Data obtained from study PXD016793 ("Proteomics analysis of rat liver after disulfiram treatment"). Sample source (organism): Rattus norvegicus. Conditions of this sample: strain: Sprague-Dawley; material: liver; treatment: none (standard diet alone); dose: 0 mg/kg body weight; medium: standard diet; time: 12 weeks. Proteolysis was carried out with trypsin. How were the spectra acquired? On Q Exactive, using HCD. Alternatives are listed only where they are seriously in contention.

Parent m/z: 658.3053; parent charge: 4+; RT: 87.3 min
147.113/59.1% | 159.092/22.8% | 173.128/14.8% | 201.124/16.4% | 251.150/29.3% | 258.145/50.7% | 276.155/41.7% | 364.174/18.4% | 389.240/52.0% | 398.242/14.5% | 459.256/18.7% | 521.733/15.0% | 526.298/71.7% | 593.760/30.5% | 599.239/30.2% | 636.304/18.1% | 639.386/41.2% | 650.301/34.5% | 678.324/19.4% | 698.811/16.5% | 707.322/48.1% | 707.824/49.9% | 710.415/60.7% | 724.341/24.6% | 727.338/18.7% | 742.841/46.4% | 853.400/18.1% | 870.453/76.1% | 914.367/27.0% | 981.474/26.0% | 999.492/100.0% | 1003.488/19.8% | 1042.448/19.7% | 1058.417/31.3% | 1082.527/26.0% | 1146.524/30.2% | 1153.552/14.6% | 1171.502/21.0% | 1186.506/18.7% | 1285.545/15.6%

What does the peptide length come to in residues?
22 residues.

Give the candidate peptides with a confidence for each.
* KPDRDDWESGLNAM[Oxidation]EC[Carbamidomethyl]ALHLEK - confident

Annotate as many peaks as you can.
{"y8+": 999.492, "y7+": 870.453, "y4+": 526.298, "y6+": 710.415, "y1+": 147.113, "y3+": 389.240, "y2-H2O+": 258.145, "b12++ isotope": 707.824, "b12++": 707.322, "b13++": 742.841, "y2+": 276.155, "y5+": 639.386, "b11++": 650.301, "b10++": 593.760, "y9+": 1146.524, "internal PDRDD": 599.239, "internal LH": 251.150, "y8-H2O+": 981.474, "y9-CH4SO+": 1082.527, "imm W": 159.092, "b8+": 1042.448, "b6+": 727.338, "b10+": 1186.506, "b6++": 364.174, "b12-NH3++": 698.811, "b8++": 521.733}